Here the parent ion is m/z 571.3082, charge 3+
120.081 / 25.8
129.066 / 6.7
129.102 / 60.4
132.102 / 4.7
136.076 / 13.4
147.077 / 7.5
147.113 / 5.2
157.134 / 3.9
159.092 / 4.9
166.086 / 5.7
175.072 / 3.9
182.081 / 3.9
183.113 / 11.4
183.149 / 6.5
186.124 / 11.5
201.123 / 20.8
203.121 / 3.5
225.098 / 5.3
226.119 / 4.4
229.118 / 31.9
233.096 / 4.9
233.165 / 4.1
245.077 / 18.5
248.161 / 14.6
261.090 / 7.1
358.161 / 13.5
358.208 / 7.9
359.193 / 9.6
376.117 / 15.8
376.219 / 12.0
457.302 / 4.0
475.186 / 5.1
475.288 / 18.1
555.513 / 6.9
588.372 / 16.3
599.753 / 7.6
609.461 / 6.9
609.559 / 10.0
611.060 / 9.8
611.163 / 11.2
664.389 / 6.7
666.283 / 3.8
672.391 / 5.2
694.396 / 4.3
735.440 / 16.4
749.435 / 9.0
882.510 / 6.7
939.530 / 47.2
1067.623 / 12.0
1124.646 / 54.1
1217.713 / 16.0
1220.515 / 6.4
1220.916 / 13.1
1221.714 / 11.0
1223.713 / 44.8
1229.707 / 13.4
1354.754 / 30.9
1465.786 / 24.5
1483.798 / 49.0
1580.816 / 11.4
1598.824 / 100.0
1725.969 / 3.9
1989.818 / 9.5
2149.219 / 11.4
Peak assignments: y1 at 147.113, y2 at 248.161, y3 at 376.219, y4 at 475.288, y5 at 588.372, y6 at 735.440, y7 at 882.510, y8 at 939.530, y9 at 1067.623, y10 at 1124.646, y11 at 1223.713, y12 at 1354.754, y13 at 1483.798, y14 at 1598.824, b2 at 229.118, b3 at 358.161, y1-H2O at 129.102, y3-H2O at 358.208, y3-NH3 at 359.193, y13-H2O at 1465.786, y14-H2O at 1580.816, a2 at 201.123, internal-GK at 186.124, internal-EM-CO at 233.096, internal-DE at 245.077, internal-EM at 261.090, internal-DEM at 376.117, internal-DEMV at 475.186, immonium F at 120.081
Assignment: IDEMVGKGFFLVQTK [confident]
Modifications: none
Chemical formula: C79H126N18O22S
Monoisotopic mass: 1710.9015 Da
Precursor error: +0.8 ppm
Explained intensity: 73%
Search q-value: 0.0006
Organism: Homo sapiens
Measured neutral mass: 1710.903 Da
Order not fixed by the main ion series: none

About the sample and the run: The study covers Homo sapiens and Human immunodeficiency virus 1. Sample conditions: strain: CD4.221-C*12:02; material: B lymphoblastoid cells; treatment: HIV-1 NL4-3 PolV472A infection; genotype: virus Pol V472A mutant; time: 3 days post infection; extract: HLA class I peptides (W6/32 immunoprecipitation); fraction: even fraction pool. Prep note: protease digestion skipped. MS instrument: Q Exactive HF.